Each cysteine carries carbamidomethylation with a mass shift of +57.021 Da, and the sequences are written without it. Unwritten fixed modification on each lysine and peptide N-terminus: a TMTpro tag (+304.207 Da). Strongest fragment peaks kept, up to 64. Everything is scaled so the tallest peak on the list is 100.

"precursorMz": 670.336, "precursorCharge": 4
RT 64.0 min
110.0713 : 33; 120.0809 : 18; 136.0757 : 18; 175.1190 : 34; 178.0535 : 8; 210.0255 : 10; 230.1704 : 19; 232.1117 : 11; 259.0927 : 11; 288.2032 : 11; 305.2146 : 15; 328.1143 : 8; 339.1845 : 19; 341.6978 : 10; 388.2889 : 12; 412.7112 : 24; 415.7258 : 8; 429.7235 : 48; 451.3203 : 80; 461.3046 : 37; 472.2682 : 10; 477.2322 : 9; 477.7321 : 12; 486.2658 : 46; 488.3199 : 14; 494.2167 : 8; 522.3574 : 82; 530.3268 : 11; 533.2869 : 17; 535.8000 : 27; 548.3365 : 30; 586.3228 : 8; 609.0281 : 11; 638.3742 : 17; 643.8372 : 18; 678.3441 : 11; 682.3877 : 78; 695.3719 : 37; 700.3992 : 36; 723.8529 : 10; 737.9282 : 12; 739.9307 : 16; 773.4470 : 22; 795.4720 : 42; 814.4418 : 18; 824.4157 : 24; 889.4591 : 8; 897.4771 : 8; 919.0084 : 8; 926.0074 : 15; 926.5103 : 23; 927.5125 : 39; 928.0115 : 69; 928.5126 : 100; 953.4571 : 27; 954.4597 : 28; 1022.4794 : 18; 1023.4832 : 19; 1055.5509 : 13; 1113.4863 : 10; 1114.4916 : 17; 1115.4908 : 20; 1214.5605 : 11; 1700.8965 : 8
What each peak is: 110.0713 Imm-H, 175.1190 y1, 288.2032 y2, 305.2146 whole tag, 341.6978 y6-H2O 2+, 429.7235 b5 2+, 486.2658 b6 2+, 488.3199 y4, 535.8000 b7 2+, 586.3228 b8 2+, 643.8372 b9 2+, 682.3877 y6-H2O, 700.3992 y6, 723.8529 b10 2+, 814.4418 y7, 897.4771 y8-CH4SO, 1023.4832 y18-NH3 2+, 1055.5509 y10-CH4SO
Possible peptides:
- SHSNQLVTDCISAM(+15.99)NPDTVLR: secure, 99%
PTMs: oxidation on M14; Formula: C104[13C]7H185N31[15N]2O39S2; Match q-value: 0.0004; Neutral mass: 2677.315 Da; Residues whose order the peaks leave open: S1-Q5, I11-M14, P16-D17, T18-V19
Likely also present: GVSM(+15.99)EECVLCAK [z=3] - 451.3203 y1, 461.3046 b2, 522.3574 y2, 548.3365 b3, 695.3719 b4, 795.4720 y4, 824.4157 b5, 953.4571 b6, 1113.4863 b7

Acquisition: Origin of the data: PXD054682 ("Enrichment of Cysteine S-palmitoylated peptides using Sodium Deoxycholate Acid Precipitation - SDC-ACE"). The study's record names Acyrthosiphon pisum and Mus musculus. Proteins were proteolysed with trypsin. Fragmentation method: HCD.